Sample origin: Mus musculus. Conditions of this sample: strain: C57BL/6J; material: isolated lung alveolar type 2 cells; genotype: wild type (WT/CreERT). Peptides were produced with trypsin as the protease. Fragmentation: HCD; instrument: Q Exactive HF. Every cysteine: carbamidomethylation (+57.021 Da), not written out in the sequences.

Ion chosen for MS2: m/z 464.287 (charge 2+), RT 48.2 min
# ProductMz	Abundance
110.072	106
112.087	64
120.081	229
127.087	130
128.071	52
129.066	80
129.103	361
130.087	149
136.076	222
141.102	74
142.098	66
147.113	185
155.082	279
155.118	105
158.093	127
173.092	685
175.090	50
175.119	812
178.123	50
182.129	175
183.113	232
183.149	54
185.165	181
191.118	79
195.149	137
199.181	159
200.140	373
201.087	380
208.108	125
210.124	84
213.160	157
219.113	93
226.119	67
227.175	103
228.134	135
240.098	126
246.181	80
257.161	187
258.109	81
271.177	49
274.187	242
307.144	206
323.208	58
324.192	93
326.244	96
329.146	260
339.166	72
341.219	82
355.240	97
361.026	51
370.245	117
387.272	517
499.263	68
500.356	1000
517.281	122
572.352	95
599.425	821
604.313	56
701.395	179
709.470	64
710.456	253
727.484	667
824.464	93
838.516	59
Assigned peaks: Imm-R-NH3 112.087, y1-NH3 158.093, a2 173.092, y1 175.119, VI-CO internal 185.165, IL-CO internal 199.181, QV-CO internal 200.140, b2 201.087, VI internal 213.160, IL internal 227.175, QV internal 228.134, EQ-H2O internal 240.098, y2-NH3 257.161, EQ internal 258.109, y2 274.187, VIL internal 326.244, b3 329.146, QVI internal 341.219, y3-NH3 370.245, y3 387.272, y4 500.356, y5 599.425, y6-NH3 710.456, y6 727.484, y7-H2O 838.516
Leading candidate: AEQVILVR [0.99]
Theoretical neutral mass: 926.5549 Da | Explained intensity: 63% | Bond coverage: 6 of 7 | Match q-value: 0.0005 | Source protein: Nectin-2 (Nectin2, P32507) | Order taken from the database: A1-E2